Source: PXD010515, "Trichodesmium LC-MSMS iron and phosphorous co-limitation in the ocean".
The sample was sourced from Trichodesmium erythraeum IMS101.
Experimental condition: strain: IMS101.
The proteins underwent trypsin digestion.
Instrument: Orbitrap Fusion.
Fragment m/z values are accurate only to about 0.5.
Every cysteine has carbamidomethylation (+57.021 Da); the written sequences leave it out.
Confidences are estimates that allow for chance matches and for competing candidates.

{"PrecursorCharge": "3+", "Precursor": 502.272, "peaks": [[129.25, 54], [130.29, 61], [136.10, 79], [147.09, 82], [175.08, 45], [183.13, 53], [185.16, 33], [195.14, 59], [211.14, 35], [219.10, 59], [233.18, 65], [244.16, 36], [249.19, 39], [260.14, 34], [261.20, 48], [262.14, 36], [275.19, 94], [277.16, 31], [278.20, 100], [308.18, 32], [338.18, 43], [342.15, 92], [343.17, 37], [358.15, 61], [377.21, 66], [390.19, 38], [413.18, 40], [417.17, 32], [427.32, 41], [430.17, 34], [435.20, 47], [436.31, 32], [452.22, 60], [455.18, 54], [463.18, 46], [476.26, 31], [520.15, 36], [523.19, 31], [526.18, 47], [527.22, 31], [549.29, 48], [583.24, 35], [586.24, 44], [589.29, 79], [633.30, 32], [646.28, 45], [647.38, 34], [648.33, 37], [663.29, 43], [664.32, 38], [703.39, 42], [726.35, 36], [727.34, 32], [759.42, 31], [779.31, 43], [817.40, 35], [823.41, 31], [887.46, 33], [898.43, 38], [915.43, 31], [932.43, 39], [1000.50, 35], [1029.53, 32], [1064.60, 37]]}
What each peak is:
147.09 y1+ +K
278.20 y2+ +M
377.21 y3+ +V
589.29 y5+ +LV
823.41 y7+ +SM(+15.99)
1064.60 y9+ +LQ
703.39 y12++ +FGH
1029.53 b9+
219.10 a2+
476.26 y4+ or y8++
Leading candidate: VFGHLQSM(+15.99)LVVMK 0.99
Mods: oxidation on M8; Intensity explained: 19%; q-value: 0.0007; Source protein: Argininosuccinate lyase (argH, Q118A3); Location: 302-314; Precursor neutral mass: 1503.794 Da